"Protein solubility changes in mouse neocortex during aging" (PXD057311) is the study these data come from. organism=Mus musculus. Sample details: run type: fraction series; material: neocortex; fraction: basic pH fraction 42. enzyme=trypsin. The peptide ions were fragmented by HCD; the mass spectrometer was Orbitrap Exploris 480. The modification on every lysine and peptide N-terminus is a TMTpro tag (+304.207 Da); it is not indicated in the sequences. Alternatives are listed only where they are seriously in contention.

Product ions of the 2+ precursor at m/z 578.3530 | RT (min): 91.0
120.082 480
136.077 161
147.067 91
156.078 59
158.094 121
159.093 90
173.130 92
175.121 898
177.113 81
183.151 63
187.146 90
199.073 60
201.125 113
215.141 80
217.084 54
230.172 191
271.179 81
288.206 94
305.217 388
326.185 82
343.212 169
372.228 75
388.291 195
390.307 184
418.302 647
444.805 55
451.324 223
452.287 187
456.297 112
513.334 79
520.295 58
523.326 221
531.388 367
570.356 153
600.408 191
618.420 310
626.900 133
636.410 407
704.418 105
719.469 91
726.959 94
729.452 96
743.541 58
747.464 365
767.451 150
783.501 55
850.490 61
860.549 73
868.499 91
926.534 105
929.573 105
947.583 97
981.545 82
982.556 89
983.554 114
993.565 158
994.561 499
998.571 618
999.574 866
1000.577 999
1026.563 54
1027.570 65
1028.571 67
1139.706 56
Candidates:
1. FALMTLR: 0.99
PTMs: only the fixed ones | Monoisotopic mass: 1154.6806 Da | Intensity explained: 28% | Backbone bonds with an ion: 6 of 6 | Order taken from the database: none
Fragment matches:
- 175.12: y1
- 120.08: immonium F
- 636.41: b3
- 305.22: cleaved tag
- 523.33: b2
- 452.29: b1
- 767.45: b4
- 158.09: y1-17
- 704.42: y6
- 288.21: y2
- 868.50: b5
- 271.18: y2-17
- 372.23: y3-17
- 850.49: b5-18
- 520.30: y4